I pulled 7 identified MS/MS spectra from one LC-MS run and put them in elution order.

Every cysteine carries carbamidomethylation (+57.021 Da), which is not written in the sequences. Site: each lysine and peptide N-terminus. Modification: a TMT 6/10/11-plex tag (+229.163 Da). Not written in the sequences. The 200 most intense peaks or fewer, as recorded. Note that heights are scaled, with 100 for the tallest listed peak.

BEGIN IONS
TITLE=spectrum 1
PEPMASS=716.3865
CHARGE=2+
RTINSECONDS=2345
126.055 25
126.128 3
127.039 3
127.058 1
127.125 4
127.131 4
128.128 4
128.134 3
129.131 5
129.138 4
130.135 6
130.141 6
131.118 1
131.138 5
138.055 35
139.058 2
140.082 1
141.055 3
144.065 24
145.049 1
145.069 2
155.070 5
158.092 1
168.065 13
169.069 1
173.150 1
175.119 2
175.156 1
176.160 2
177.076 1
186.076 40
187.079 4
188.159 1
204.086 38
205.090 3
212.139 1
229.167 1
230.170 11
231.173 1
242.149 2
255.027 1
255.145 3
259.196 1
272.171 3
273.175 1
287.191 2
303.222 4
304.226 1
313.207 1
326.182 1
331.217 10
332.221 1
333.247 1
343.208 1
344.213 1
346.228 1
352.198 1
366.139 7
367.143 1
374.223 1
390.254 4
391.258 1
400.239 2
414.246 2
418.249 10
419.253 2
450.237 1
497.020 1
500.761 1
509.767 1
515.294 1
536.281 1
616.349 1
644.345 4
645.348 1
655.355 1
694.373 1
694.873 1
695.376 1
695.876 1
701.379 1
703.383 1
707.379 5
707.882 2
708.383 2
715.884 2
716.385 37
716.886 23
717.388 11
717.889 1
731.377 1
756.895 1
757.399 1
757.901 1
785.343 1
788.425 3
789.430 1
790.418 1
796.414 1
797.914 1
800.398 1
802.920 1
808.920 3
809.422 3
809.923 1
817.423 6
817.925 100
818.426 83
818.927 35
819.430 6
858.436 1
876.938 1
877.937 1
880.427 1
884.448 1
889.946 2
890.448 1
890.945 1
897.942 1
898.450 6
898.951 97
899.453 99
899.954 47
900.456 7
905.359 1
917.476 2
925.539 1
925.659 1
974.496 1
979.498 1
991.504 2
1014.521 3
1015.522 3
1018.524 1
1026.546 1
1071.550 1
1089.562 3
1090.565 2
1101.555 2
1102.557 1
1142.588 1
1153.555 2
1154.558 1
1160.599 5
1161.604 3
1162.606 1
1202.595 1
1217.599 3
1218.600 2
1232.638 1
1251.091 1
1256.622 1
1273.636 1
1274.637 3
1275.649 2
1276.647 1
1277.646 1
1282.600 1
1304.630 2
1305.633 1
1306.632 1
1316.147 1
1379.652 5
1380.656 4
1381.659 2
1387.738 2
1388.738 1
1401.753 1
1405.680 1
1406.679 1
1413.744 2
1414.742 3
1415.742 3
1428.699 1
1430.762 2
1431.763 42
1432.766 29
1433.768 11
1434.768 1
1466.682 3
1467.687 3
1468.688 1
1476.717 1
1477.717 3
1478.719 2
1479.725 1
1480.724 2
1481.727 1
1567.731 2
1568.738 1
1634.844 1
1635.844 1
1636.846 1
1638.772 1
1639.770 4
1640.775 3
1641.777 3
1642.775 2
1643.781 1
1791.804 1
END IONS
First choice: TSPESSVTAAPR
Posterior probability: 0.90
Alternative assignments: none in contention
Mods: only the fixed ones
Order not fixed by the main ion series: P3-E4, S6-V7
Matched peaks: 175.119 = y1+, 272.171 = y2+, 343.208 = y3+, 414.246 = y4+, 788.425 = y8+, 1014.521 = y10+, 1101.555 = y11+, 331.217 = b1+, 418.249 = b2+, 644.345 = b4+, 731.377 = b5+, 917.476 = b7+, 1018.524 = b8+, 1089.562 = b9+, 1160.599 = b10+, 158.092 = y1-NH3+, 255.145 = y2-NH3+, 326.182 = y3-NH3+, 450.237 = y9-H2O++, 400.239 = b2-H2O+, 800.398 = b6-H2O+, 1071.550 = b9-H2O+, 1142.588 = b10-H2O+, 303.222 = a1+, 390.254 = a2+, 616.349 = a4+, 703.383 = a5+, 707.379 = p-H2O++, 716.385 = p++, 1431.763 = p+, 230.170 = whole tag, 126.128 = reporter ion, 127.125 = reporter ion, 127.131 = reporter ion, 128.128 = reporter ion, 128.134 = reporter ion, 129.131 = reporter ion, 129.138 = reporter ion, 130.135 = reporter ion, 130.141 = reporter ion, 131.138 = reporter ion, 231.173 = whole tag iso1, 273.175 = y2+ iso1, 304.226 = a1+ iso1, 332.221 = b1+ iso1, 344.213 = y3+ iso1, 391.258 = a2+ iso1, 419.253 = b2+ iso1, 645.348 = b4+ iso1, 707.882 = p-H2O++ iso1, 708.383 = p-H2O++ iso2, 716.886 = p++ iso1, 717.388 = p++ iso2, 717.889 = p++ iso3, 789.430 = y8+ iso1, 1015.522 = y10+ iso1, 1090.565 = b9+ iso1, 1102.557 = y11+ iso1, 1161.604 = b10+ iso1, 1162.606 = b10+ iso2, 1432.766 = p+ iso1, 1433.768 = p+ iso2, 1434.768 = p+ iso3

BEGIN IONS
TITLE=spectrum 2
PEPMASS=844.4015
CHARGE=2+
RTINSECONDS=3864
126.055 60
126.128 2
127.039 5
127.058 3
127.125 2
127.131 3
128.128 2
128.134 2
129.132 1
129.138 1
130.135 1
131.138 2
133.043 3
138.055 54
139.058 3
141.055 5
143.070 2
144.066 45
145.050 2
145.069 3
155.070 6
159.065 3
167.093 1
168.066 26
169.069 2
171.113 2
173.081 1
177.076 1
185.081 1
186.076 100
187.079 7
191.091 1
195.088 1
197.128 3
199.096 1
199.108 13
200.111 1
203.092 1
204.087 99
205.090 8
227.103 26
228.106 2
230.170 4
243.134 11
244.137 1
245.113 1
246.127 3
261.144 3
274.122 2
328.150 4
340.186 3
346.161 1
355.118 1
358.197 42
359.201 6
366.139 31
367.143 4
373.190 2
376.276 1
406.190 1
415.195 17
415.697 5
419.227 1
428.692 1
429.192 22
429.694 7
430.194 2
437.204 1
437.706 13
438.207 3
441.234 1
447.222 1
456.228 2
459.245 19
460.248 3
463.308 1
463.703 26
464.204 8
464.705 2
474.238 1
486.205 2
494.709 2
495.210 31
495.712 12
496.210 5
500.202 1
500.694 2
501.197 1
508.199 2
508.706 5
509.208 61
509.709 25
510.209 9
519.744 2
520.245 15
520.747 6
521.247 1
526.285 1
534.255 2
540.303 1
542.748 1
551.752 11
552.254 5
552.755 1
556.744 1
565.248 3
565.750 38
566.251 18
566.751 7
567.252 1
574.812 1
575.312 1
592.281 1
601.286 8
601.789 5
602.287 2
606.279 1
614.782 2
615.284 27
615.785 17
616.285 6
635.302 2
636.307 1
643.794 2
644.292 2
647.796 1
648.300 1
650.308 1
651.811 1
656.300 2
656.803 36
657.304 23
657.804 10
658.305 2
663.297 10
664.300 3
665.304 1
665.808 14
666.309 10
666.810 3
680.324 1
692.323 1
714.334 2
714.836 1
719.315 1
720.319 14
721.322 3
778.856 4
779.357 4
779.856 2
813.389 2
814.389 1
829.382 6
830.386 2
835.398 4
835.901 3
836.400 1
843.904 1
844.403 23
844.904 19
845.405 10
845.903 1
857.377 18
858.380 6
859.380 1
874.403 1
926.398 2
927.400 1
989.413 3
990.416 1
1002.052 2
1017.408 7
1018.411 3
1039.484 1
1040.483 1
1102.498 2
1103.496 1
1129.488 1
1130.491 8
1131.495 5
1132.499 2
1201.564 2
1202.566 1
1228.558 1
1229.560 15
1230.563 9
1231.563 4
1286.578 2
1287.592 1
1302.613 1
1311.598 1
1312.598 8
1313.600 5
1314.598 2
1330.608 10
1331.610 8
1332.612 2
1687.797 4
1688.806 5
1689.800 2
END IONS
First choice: GCSEGHCLVTPEI
Posterior probability: 0.99
Alternative assignments: none in contention
Mods: only the fixed ones
Order not fixed by the main ion series: G1-C2
Matched peaks: 261.144 = y2+, 358.197 = y3+, 459.245 = y4+, 447.222 = b2+, 534.255 = b3+, 663.297 = b4+, 720.319 = b5+, 857.377 = b6+, 429.192 = b6++, 1017.408 = b7+, 509.208 = b7++, 1130.491 = b8+, 565.750 = b8++, 1229.560 = b9+, 615.284 = b9++, 1330.608 = b10+, 665.808 = b10++, 714.334 = b11++, 778.856 = b12++, 243.134 = y2-H2O+, 340.186 = y3-H2O+, 441.234 = y4-H2O+, 540.303 = y5-H2O+, 500.202 = b7-H2O++, 556.744 = b8-H2O++, 606.279 = b9-H2O++, 1312.598 = b10-H2O+, 656.803 = b10-H2O++, 419.227 = a2+, 635.302 = a4+, 692.323 = a5+, 829.382 = a6+, 989.413 = a7+, 1102.498 = a8+, 1201.564 = a9+, 1302.613 = a10+, 835.398 = p-H2O++, 844.403 = p++, 1687.797 = p+, 328.150 = internal TPE, 355.118 = internal GHC, 373.190 = internal CLV, 474.238 = internal CLVT, 133.043 = Imm-C(cam), 230.170 = whole tag, 126.128 = reporter ion, 127.125 = reporter ion, 127.131 = reporter ion, 128.128 = reporter ion, 128.134 = reporter ion, 129.132 = reporter ion, 129.138 = reporter ion, 130.135 = reporter ion, 131.138 = reporter ion, 244.137 = y2-H2O+ iso1, 359.201 = y3+ iso1, 429.694 = b6++ iso1, 430.194 = b6++ iso2, 460.248 = y4+ iso1, 509.709 = b7++ iso1, 510.209 = b7++ iso2, 566.251 = b8++ iso1, 566.751 = b8++ iso2, 567.252 = b8++ iso3, 615.785 = b9++ iso1, 616.285 = b9++ iso2, 636.307 = a4+ iso1, 657.304 = b10-H2O++ iso1, 657.804 = b10-H2O++ iso2, 658.305 = b10-H2O++ iso3, 664.300 = b4+ iso1, 665.304 = b4+ iso2, 666.309 = b10++ iso1, 666.810 = b10++ iso2, 714.836 = b11++ iso1, 721.322 = b5+ iso1, 779.357 = b12++ iso1, 779.856 = b12++ iso2, 830.386 = a6+ iso1, 835.901 = p-H2O++ iso1, 836.400 = p-H2O++ iso2, 844.904 = p++ iso1, 845.405 = p++ iso2, 845.903 = p++ iso3, 858.380 = b6+ iso1, 859.380 = b6+ iso2, 990.416 = a7+ iso1, 1018.411 = b7+ iso1, 1103.496 = a8+ iso1, 1131.495 = b8+ iso1, 1132.499 = b8+ iso2, 1202.566 = a9+ iso1, 1230.563 = b9+ iso1, 1231.563 = b9+ iso2, 1313.600 = b10-H2O+ iso1, 1314.598 = b10-H2O+ iso2, 1331.610 = b10+ iso1, 1332.612 = b10+ iso2, 1688.806 = p+ iso1, 1689.800 = p+ iso2

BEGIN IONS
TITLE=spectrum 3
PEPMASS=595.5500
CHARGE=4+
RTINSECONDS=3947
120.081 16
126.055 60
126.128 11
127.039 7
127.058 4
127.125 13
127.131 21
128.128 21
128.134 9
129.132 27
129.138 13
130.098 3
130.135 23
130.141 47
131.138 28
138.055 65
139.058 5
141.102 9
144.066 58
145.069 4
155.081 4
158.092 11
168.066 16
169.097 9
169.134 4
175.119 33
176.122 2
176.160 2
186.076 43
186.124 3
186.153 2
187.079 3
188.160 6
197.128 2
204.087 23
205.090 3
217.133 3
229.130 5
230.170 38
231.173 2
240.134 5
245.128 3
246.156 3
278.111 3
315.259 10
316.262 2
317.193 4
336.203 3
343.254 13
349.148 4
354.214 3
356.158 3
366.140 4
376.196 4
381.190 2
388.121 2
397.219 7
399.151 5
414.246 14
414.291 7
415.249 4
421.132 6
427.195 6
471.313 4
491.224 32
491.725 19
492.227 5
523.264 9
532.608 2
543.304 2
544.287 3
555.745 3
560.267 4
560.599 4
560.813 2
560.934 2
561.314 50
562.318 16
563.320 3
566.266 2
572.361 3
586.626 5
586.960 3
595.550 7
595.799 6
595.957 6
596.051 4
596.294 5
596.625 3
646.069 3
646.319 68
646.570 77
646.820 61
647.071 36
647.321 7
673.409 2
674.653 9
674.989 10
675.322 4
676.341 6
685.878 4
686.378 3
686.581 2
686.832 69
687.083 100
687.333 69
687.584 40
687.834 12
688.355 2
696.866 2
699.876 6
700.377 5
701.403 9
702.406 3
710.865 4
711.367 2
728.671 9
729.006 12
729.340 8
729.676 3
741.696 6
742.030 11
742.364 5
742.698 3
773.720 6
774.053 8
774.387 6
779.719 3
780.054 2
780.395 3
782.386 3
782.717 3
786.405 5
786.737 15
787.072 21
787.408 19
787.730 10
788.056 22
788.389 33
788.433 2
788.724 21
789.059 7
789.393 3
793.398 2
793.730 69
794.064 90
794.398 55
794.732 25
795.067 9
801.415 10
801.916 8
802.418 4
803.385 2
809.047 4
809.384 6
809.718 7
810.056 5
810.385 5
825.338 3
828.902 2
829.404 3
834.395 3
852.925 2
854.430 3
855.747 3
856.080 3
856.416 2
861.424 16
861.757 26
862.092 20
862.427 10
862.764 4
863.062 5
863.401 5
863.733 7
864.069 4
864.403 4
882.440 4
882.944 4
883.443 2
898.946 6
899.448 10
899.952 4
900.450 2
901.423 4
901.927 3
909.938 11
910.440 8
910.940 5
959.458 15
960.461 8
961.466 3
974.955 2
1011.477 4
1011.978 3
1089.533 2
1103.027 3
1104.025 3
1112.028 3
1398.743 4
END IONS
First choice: LAGTESPVREEPGEDFPAAR with a sodium ion in place of a proton (+21.982 Da); the site is not settled
Posterior probability: 0.90
Alternative assignments: none in contention
Matched peaks: 175.119 = y1+, 246.156 = y2+, 317.193 = y3+, 414.246 = y4+, 561.314 = y5+, 676.341 = y6+, 491.224 = y9++, 555.745 = y10++, 560.267 = y15+++, 492.227 = y18++++, 343.254 = b1+, 414.291 = b2+, 471.313 = b3+, 572.361 = b4+, 701.403 = b5+, 788.433 = b6+, 1398.743 = b11+, 699.876 = b11++, 909.938 = b15++, 1103.027 = b19++, 158.092 = y1-NH3+, 229.130 = y2-NH3+, 397.219 = y4-NH3+, 544.287 = y5-NH3+, 901.423 = b15-NH3++, 974.955 = b16-NH3++, 315.259 = a1+, 673.409 = a5+, 595.550 = p++++, 793.730 = p+++, 240.134 = internal PAA, 421.132 = internal PGE[Cation:Na]D, 120.081 = Imm-F, 230.170 = whole tag, 126.128 = reporter ion, 127.125 = reporter ion, 127.131 = reporter ion, 128.128 = reporter ion, 128.134 = reporter ion, 129.132 = reporter ion, 129.138 = reporter ion, 130.135 = reporter ion, 130.141 = reporter ion, 131.138 = reporter ion, 176.122 = y1+ iso1, 231.173 = whole tag iso1, 316.262 = a1+ iso1, 415.249 = y4+ iso1, 491.725 = y9++ iso1, 560.599 = y15+++ iso1, 560.934 = y15+++ iso2, 562.318 = y5+ iso1, 563.320 = y5+ iso2, 595.799 = p++++ iso1, 596.051 = p++++ iso2, 700.377 = b11++ iso1, 702.406 = b5+ iso1, 794.064 = p+++ iso1, 794.398 = p+++ iso2, 794.732 = p+++ iso3, 901.927 = b15-NH3++ iso1, 910.440 = b15++ iso1, 910.940 = b15++ iso2

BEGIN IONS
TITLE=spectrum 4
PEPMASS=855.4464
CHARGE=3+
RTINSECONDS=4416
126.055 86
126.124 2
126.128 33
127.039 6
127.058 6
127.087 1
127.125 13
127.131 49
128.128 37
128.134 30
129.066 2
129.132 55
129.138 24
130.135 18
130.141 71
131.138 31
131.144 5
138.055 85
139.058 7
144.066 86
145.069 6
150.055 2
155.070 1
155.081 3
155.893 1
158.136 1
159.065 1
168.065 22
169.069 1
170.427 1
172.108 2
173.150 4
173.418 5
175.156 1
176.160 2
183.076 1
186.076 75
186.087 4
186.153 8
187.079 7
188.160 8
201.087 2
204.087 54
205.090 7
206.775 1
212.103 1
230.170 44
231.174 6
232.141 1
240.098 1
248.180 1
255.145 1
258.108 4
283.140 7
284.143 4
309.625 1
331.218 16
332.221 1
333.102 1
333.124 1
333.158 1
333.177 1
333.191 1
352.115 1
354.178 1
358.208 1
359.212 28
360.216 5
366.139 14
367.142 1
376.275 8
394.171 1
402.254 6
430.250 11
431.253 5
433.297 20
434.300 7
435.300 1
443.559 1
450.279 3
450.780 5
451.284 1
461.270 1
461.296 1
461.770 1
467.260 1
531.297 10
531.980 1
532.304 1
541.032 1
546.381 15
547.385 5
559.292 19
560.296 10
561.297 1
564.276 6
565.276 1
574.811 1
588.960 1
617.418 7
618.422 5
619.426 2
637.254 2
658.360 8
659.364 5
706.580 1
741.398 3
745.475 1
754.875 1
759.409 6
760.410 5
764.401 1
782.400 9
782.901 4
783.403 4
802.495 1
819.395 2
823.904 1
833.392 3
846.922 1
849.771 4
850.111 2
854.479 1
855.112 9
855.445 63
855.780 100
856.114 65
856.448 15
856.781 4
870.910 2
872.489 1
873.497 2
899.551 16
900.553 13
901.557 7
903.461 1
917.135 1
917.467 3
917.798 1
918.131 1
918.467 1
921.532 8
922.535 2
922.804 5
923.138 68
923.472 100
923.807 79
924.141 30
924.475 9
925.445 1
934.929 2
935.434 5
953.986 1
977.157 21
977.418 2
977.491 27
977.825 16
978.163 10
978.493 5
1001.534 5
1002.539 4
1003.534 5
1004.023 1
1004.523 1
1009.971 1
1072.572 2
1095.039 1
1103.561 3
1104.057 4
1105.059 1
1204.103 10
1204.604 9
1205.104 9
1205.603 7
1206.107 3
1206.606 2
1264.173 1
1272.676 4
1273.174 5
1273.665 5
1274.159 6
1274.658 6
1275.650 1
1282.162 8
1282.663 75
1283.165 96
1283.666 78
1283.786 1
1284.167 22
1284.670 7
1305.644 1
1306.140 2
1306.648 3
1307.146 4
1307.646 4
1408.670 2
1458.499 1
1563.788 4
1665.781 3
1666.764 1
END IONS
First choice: EAEVTLEAGGAEQEPGQALGK with a sodium ion in place of a proton (+21.982 Da) (unlocalised)
Posterior probability: 0.90
Alternative assignments: none in contention
Matched peaks: 376.275 = y1+, 433.297 = y2+, 546.381 = y3+, 617.418 = y4+, 745.475 = y5+, 802.495 = y6+, 899.551 = y7+, 450.279 = y7++, 1563.788 = y14+, 782.400 = y14++, 846.922 = y15++, 903.461 = y16++, 953.986 = y17++, 1103.561 = y20++, 359.212 = b1+, 430.250 = b2+, 559.292 = b3+, 658.360 = b4+, 759.409 = b5+, 872.489 = b6+, 1001.534 = b7+, 1072.572 = b8+, 1408.670 = b12+, 1665.781 = b14+, 1095.039 = y20-NH3++, 741.398 = b5-H2O+, 331.218 = a1+, 402.254 = a2+, 531.297 = a3+, 849.771 = p-NH3+++, 855.445 = p+++, 1282.663 = p++, 186.087 = internal AGG, 240.098 = internal EAG-H2O, 258.108 = internal EAG, 283.140 = internal PGQ, 354.178 = internal PGQA, 467.260 = internal PGQAL, 230.170 = whole tag, 126.124 = reporter ion, 126.128 = reporter ion, 127.125 = reporter ion, 127.131 = reporter ion, 128.128 = reporter ion, 128.134 = reporter ion, 129.132 = reporter ion, 129.138 = reporter ion, 130.135 = reporter ion, 130.141 = reporter ion, 131.138 = reporter ion, 131.144 = reporter ion, 231.174 = whole tag iso1, 332.221 = a1+ iso1, 360.216 = b1+ iso1, 431.253 = b2+ iso1, 434.300 = y2+ iso1, 435.300 = y2+ iso2, 532.304 = a3+ iso1, 547.385 = y3+ iso1, 560.296 = b3+ iso1, 561.297 = b3+ iso2, 618.422 = y4+ iso1, 619.426 = y4+ iso2, 659.364 = b4+ iso1, 760.410 = b5+ iso1, 782.901 = y14++ iso1, 783.403 = y14++ iso2, 850.111 = p-NH3+++ iso1, 855.780 = p+++ iso1, 856.114 = p+++ iso2, 856.448 = p+++ iso3, 900.553 = y7+ iso1, 901.557 = y7+ iso2, 1002.539 = b7+ iso1, 1104.057 = y20++ iso1, 1283.165 = p++ iso1, 1283.666 = p++ iso2, 1284.167 = p++ iso3

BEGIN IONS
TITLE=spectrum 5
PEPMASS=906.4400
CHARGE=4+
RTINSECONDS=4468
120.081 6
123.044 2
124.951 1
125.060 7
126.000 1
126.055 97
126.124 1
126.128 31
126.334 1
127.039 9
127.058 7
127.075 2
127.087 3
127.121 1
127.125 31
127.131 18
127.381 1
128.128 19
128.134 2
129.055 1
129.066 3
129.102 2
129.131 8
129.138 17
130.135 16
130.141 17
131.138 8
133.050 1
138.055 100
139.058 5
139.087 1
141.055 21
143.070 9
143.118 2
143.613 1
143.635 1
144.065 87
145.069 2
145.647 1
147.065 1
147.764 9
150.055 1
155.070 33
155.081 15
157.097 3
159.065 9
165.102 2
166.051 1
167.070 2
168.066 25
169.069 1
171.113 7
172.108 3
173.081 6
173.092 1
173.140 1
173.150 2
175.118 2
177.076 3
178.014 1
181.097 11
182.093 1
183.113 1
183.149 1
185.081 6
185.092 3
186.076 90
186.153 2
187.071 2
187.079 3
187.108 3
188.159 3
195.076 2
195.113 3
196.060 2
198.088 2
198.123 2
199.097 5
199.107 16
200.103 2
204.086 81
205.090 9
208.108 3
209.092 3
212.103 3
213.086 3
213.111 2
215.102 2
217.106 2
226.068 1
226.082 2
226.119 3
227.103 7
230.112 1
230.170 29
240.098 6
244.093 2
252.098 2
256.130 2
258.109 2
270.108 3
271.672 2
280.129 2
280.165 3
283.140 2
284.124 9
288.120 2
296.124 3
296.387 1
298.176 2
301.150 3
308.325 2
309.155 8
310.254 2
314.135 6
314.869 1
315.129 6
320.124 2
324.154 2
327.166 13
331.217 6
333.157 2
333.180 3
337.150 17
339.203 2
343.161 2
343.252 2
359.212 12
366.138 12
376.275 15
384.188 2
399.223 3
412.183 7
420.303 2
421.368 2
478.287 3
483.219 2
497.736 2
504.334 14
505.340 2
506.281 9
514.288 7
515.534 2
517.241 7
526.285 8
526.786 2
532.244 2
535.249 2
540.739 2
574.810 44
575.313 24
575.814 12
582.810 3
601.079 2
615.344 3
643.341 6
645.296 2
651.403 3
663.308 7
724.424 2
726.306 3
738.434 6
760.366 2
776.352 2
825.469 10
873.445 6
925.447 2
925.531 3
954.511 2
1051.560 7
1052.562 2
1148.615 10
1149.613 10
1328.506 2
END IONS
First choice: FHHGPDPTDTAPGEQAQDVASSPPESSFQK
Posterior probability: 0.90
Alternative assignments: none in contention
Mods: only the fixed ones
Order not fixed by the main ion series: F1-S22
Matched peaks: 376.275 = y1+, 504.334 = y2+, 651.403 = y3+, 738.434 = y4+, 825.469 = y5+, 954.511 = y6+, 1051.560 = y7+, 526.285 = y7++, 1148.615 = y8+, 574.810 = y8++, 120.081 = Imm-F, 230.170 = whole tag, 126.124 = reporter ion, 126.128 = reporter ion, 127.121 = reporter ion, 127.125 = reporter ion, 127.131 = reporter ion, 128.128 = reporter ion, 128.134 = reporter ion, 129.131 = reporter ion, 129.138 = reporter ion, 130.135 = reporter ion, 130.141 = reporter ion, 131.138 = reporter ion, 505.340 = y2+ iso1, 526.786 = y7++ iso1, 575.313 = y8++ iso1, 575.814 = y8++ iso2, 1052.562 = y7+ iso1, 1149.613 = y8+ iso1

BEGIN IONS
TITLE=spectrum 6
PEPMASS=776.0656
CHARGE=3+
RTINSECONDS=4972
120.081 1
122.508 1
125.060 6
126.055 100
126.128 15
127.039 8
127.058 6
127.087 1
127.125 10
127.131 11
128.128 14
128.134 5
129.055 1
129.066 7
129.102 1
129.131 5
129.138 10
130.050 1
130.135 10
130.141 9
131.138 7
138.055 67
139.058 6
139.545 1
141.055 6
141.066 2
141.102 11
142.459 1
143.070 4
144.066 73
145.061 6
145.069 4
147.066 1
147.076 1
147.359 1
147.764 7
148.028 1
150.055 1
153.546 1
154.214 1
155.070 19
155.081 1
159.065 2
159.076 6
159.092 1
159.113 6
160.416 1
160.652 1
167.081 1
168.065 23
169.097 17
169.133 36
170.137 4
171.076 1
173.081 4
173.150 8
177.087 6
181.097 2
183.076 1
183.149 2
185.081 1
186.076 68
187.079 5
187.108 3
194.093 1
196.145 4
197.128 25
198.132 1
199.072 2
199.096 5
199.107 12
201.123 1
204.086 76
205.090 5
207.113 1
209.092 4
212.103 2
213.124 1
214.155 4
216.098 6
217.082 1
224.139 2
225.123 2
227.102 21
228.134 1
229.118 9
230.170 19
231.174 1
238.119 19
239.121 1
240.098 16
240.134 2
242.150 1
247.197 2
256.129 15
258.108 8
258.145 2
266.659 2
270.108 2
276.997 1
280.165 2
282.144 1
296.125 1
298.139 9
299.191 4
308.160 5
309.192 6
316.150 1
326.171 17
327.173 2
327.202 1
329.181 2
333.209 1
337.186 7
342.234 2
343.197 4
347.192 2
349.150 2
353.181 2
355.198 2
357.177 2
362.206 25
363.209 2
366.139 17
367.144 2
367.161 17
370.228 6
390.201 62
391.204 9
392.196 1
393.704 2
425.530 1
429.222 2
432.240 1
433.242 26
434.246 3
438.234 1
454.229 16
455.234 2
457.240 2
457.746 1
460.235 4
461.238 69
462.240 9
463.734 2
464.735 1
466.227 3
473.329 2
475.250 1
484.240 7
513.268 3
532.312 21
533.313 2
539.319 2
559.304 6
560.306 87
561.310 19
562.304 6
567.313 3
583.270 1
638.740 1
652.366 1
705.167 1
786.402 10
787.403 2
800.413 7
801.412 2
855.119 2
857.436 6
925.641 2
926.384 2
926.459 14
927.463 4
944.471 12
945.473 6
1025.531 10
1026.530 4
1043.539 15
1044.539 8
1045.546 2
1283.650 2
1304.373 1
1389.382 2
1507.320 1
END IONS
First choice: CAVPEASVPASVEPVEQLGSA
Posterior probability: 0.99
Alternative assignments: none in contention
Mods: only the fixed ones
Order not fixed by the main ion series: P4-E5, P9-E13, P14-E16, L18-G19, S20-A21
Matched peaks: 177.087 = y2+, 347.192 = y4+, 475.250 = y5+, 800.413 = y8+, 1283.650 = y13+, 390.201 = b1+, 461.238 = b2+, 560.306 = b3+, 786.402 = b5+, 857.436 = b6+, 944.471 = b7+, 1043.539 = b8+, 159.076 = y2-H2O+, 216.098 = y3-H2O+, 329.181 = y4-H2O+, 457.240 = y5-H2O+, 926.459 = b7-H2O+, 1025.531 = b8-H2O+, 362.206 = a1+, 433.242 = a2+, 532.312 = a3+, 238.119 = internal PAS-H2O, 240.134 = internal ASV-H2O, 256.129 = internal PAS, 258.145 = internal ASV, 298.139 = internal PEA, 308.160 = internal VPE-H2O, 316.150 = internal SVE, 326.171 = internal VPE, 355.198 = internal ASVP, 357.177 = internal VEQ, 454.229 = internal PVEQ, 484.240 = internal PEASV, 567.313 = internal PVEQL, 230.170 = whole tag, 126.128 = reporter ion, 127.125 = reporter ion, 127.131 = reporter ion, 128.128 = reporter ion, 128.134 = reporter ion, 129.131 = reporter ion, 129.138 = reporter ion, 130.135 = reporter ion, 130.141 = reporter ion, 131.138 = reporter ion, 231.174 = whole tag iso1, 239.121 = internal PAS-H2O iso1, 327.173 = internal VPE iso1, 363.209 = a1+ iso1, 391.204 = b1+ iso1, 434.246 = a2+ iso1, 455.234 = internal PVEQ iso1, 462.240 = b2+ iso1, 533.313 = a3+ iso1, 561.310 = b3+ iso1, 787.403 = b5+ iso1, 801.412 = y8+ iso1, 927.463 = b7-H2O+ iso1, 945.473 = b7+ iso1, 1026.530 = b8-H2O+ iso1, 1044.539 = b8+ iso1, 1045.546 = b8+ iso2

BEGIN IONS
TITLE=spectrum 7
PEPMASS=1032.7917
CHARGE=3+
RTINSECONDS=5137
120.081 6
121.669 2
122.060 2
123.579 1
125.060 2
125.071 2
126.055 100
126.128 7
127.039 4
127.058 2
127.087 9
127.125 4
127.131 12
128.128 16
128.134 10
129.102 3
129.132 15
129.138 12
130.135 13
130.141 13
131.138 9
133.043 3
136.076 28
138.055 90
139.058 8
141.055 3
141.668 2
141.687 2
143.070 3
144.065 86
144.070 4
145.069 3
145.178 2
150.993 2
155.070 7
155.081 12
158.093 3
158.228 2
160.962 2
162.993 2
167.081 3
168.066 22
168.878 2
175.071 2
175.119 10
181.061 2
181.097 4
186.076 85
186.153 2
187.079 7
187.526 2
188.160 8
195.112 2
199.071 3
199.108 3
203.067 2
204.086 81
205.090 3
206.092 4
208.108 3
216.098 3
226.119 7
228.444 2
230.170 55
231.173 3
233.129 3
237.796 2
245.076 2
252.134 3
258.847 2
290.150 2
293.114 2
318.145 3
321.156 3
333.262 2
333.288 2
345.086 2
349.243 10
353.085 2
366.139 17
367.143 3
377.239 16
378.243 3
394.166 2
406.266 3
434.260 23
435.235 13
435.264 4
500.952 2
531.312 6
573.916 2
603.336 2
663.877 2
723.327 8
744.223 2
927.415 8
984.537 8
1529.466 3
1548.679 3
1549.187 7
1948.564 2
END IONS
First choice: FGPPPTASPGYSDEYEEDGFCQPYR picked at isotope +1
Posterior probability: 0.90
Alternative assignments: none in contention
Mods: only the fixed ones
Order not fixed by the main ion series: P4-S8, P9-D18, G19-F20, C21-Q22, P23-Y24
Matched peaks: 175.119 = y1+, 435.235 = y3+, 723.327 = y5+, 927.415 = y7+, 377.239 = b1+, 434.260 = b2+, 531.312 = b3+, 984.537 = b8+, 158.093 = y1-NH3+, 321.156 = y2-NH3+, 349.243 = a1+, 406.266 = a2+, 120.081 = Imm-F, 133.043 = Imm-C(cam), 136.076 = Imm-Y, 230.170 = whole tag, 126.128 = reporter ion, 127.125 = reporter ion, 127.131 = reporter ion, 128.128 = reporter ion, 128.134 = reporter ion, 129.132 = reporter ion, 129.138 = reporter ion, 130.135 = reporter ion, 130.141 = reporter ion, 131.138 = reporter ion, 231.173 = whole tag iso1, 378.243 = b1+ iso1, 435.264 = b2+ iso1

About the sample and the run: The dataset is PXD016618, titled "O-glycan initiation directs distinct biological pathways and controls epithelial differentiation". The sample was sourced from Homo sapiens. The study asks which biological pathways depend on each of the three main O-glycan initiating enzymes (GalNAc-T1, T2, T3) in keratinocytes. Isogenic HaCaT knockout lines were compared with wild type using transcriptomics, phosphoproteomics and differential O-glycoproteomics. These runs are high pH fractions of one TMT10plex-labelled mix of wild type and knockout clones, enriched for O-glycopeptides by Jacalin lectin. Recorded for this sample: run type: fraction series; strain: HaCaT; material: keratinocyte cell line; extract: Jacalin lectin enriched desialylated O-glycopeptides; method: TMT10plex, Orbitrap Fusion, HCD/ETD; mixed conditions: wild type, GALNT1 knockout, GALNT2 knockout, GALNT3 knockout (three clones each); fraction: high pH fraction 2. Proteins were proteolysed with trypsin.